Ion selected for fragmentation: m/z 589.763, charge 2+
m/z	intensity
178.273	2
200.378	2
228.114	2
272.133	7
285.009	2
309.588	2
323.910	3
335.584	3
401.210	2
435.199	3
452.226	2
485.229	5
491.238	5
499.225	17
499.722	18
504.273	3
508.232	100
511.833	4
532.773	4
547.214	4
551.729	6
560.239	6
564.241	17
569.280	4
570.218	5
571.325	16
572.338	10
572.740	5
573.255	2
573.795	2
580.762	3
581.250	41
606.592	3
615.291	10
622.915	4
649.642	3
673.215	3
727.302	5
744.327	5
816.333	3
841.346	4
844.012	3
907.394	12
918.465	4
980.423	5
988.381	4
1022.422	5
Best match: RDYEYNRY (firm)
Chemical formula: C52H71N15O17
Monoisotopic mass: 1177.5152 Da
From protein: Heterogeneous nuclear ribonucleoprotein U-like protein 2 (HNRNPUL2, Q1KMD3)
Peak identities: {"b2": 272.133, "b3": 435.199, "y3": 452.226, "b7++": 499.225, "b7++ isotope": 499.722, "b4-NH3": 547.214, "b4": 564.241, "int. YEYN": 570.218, "precursor-H2O++": 580.762, "precursor-NH3++": 581.250, "y4": 615.291, "b5": 727.302, "y5": 744.327, "b6": 841.346, "y6": 907.394, "b7-NH3": 980.423, "y7": 1022.422}

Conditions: Source organism: Homo sapiens. Experimental condition: material: peripheral blood mononuclear cells; clinical group: acute myeloid leukemia; extract: HLA-bound peptides (immunoprecipitation). The peptides were analyzed without enzymatic digestion. Fragmentation method: CID.